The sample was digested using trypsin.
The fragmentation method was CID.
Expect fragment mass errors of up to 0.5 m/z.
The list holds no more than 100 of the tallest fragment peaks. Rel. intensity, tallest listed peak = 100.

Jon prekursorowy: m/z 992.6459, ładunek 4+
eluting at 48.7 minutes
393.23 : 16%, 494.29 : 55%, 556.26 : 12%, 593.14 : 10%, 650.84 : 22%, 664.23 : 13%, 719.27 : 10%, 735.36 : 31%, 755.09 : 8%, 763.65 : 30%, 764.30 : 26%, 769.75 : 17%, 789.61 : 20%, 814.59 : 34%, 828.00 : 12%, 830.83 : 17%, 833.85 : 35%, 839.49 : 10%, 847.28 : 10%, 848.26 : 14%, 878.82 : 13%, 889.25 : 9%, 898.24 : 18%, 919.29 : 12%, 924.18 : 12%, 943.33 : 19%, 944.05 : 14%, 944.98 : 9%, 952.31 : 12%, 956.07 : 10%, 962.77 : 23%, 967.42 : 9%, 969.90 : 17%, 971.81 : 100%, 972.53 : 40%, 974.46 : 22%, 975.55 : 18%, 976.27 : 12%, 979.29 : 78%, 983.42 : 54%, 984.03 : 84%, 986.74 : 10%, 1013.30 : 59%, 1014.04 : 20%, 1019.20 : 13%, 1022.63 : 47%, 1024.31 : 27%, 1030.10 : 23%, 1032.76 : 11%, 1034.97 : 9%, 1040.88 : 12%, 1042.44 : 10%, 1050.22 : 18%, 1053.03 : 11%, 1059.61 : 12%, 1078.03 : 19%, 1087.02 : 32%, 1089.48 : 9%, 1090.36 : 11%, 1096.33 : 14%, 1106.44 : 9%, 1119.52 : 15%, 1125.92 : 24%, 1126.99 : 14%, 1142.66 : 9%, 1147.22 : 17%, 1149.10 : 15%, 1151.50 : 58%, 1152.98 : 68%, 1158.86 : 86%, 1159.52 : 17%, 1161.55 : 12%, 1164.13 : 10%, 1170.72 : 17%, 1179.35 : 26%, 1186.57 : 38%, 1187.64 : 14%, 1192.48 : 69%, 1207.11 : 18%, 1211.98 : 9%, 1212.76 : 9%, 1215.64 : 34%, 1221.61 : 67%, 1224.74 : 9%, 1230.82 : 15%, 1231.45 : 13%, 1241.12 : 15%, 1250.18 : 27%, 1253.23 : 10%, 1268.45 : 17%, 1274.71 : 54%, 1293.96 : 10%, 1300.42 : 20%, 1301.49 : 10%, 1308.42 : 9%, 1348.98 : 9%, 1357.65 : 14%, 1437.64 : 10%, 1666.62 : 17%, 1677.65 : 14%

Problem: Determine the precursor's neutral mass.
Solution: It comes to 3966.554 Da, via (m/z − 1.00728) × 4.

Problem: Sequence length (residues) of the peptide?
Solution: Peptide length = 37 residues.

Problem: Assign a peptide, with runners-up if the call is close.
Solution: EETTEEETTEEETGAEETGEETGSEDNGSSEAVTDMK
Match confidence: very strong

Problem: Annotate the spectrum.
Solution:
- 393.23: y3
- 494.29: y4
- 593.14: y5
- 664.23: y6
- 719.27: b6
- 735.36: y14++
- 763.65: y15++
- 848.26: b7
- 878.82: y17++
- 943.33: y18++
- 967.42: y9
- 971.81: y19++
- 1013.30: b18++
- 1022.63: y20++
- 1024.31: y10
- 1050.22: b9
- 1087.02: y21++
- 1106.44: b20++
- 1151.50: y22++
- 1179.35: b10
- 1215.64: y24++
- 1221.61: b22++
- 1241.12: b23-H2O++
- 1250.18: b23++
- 1308.42: b11
- 1437.64: b12
- 1666.62: b15

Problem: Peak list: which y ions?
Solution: y3, y4, y5, y6, y9, y10, y14, y15, y17, y18, y19, y20, y21, y22 and y24.

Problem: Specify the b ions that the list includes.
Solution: b6, b7, b9, b10, b11, b12, b15, b18, b20, b22 and b23.

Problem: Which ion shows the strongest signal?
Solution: The peak at m/z 971.81 is the ion y19++, which here means the last 19 residues (GEETGSEDNGSSEAVTDMK), charge 2+.